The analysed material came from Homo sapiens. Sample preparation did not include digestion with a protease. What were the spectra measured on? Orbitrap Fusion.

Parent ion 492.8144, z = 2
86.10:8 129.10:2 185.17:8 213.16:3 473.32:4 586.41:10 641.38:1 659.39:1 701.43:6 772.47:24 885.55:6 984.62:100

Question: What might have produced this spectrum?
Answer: VLADLGRKI
Probability: 98%

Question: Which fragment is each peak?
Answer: 984.62 -> p+, 772.47 -> y7+, 586.41 -> y5+, 86.10 -> L/I immonium, 185.17 -> a2+, 885.55 -> y8+, 701.43 -> y6+, 473.32 -> y4+, 213.16 -> b2+

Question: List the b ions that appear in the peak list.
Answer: b2.